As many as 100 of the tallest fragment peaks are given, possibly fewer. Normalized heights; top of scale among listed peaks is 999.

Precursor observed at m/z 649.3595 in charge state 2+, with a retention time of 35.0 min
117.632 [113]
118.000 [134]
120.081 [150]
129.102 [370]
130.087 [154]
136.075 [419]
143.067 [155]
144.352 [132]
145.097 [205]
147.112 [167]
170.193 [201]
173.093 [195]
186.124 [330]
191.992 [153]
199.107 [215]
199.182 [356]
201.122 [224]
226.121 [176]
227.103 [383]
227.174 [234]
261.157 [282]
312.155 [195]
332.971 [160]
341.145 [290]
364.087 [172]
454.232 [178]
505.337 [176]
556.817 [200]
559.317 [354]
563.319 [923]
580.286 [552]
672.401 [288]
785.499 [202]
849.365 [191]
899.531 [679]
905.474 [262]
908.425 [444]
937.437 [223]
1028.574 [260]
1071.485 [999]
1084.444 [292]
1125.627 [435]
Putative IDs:
#1 ATPENLINALNK, 99%
Mods: none; Calculated mass: 1296.7038 Da; Error: +0.5 ppm; Matched intensity: 41%; Bond coverage: 8 of 11; Taxon: Homo sapiens; Precursor neutral mass: 1296.704 Da; Termini: one end was not made by the enzyme; Stretches of unproven order: A1-T2, N8-L10
Interpreted peaks: 129.102 = y(1)-H2O; 130.087 = y(1)-NH3; 145.097 = a(2); 147.112 = y(1); 173.093 = b(2); 261.157 = y(2); 341.145 = int(PEN); 454.232 = int(PENL); 559.317 = y(5); 563.319 = y(10)++; 672.401 = y(6); 785.499 = y(7); 899.531 = y(8); 1028.574 = y(9); 1125.627 = y(10)

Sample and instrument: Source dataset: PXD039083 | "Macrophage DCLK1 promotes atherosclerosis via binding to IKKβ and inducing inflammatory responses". Sample: Homo sapiens. Proteins were cut into peptides with trypsin. Instrument and fragmentation method: Q Exactive Plus, HCD.